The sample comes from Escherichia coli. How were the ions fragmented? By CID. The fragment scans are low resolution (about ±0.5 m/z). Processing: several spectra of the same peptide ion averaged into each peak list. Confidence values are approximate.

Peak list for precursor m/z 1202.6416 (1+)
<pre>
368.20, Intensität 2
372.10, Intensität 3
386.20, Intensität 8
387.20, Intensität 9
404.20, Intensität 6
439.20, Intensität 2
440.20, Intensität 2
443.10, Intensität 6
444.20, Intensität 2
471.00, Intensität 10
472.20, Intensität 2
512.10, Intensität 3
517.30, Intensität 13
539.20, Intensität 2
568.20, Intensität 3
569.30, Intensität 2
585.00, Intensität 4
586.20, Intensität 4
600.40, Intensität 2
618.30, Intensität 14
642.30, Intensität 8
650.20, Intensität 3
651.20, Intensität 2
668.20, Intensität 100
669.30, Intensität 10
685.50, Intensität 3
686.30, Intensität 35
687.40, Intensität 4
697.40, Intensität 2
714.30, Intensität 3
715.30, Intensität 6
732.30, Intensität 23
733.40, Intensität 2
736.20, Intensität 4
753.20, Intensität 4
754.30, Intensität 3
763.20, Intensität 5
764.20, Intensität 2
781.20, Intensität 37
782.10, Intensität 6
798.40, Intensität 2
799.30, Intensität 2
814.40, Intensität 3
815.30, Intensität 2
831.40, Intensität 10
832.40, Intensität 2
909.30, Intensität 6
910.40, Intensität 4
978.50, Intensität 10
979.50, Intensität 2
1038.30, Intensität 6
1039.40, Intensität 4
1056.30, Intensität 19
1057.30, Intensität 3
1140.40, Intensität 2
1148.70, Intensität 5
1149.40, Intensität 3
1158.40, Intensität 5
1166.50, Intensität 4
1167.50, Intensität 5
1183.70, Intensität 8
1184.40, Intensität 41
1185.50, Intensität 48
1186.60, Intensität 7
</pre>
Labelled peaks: y3-H2O 386.20, y3-NH3 387.20, y4 517.30, y5 618.30, b6-H2O 668.20, b6-H2O M+1 669.30, b6 686.30, b6 M+1 687.40, y6 732.30, y6 M+1 733.40, b7-H2O 781.20, b7-H2O M+1 782.10, y7 831.40, y7 M+1 832.40, y8 978.50, y8 M+1 979.50, precursor-NH3 1185.50
Likeliest peptide: Q[Gln->pyro-Glu]LFVNTLQEK (confidence 0.99)
Modified residues: cyclisation to pyroglutamate on Q1; Chemical formula: C55H87N13O17; Calculated monoisotopic mass: 1201.6343 Da; Matched intensity: 59%; Backbone bonds with an ion: 5 of 9; From protein: Aspartate aminotransferase (aspC, P00509); Residues: 323-332; Species: Escherichia coli; Order taken from the database: Q1-L2, L7-K10